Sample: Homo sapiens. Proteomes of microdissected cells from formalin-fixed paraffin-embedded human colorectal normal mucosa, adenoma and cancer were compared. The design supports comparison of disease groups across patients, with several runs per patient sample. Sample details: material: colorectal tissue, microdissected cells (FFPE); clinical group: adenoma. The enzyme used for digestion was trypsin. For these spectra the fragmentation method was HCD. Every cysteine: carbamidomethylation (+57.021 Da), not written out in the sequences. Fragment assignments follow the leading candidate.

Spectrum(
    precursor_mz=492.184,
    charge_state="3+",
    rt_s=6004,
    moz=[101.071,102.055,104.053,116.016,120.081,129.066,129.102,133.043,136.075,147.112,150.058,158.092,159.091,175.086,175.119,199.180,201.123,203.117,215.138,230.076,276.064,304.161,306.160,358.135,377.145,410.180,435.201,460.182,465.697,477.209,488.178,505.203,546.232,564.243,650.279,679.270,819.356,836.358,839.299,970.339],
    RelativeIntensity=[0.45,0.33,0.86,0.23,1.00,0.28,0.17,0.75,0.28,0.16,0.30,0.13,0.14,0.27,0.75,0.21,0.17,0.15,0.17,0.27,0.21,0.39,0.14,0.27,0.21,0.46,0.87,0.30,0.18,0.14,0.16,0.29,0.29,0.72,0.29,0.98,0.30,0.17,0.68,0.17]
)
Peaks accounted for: 101.071 is a(2), 102.055 is E immonium, 104.053 is M immonium, 120.081 is F immonium, 129.066 is b(2), 133.043 is C(cam) immonium, 158.092 is y(1)-NH3, 175.119 is y(1), 230.076 is internal ND, 276.064 is internal CD, 304.161 is y(2), 358.135 is b(4), 377.145 is internal NDF, 435.201 is y(3), 477.209 is a(5), 488.178 is b(5)-NH3, 505.203 is b(5), 546.232 is y(4)-H2O, 564.243 is y(4), 679.270 is y(5), 839.299 is y(6), 970.339 is y(7)
Match: GANDFMCDEMER, probability 99%
Calculated monoisotopic mass: 1473.5323 Da | Explained intensity: 71% | Bonds covered: 9 of 11 | From protein: T-complex protein 1 subunit alpha (TCP1, P17987) | Residues: 379-390 | Precursor neutral mass: 1473.530 Da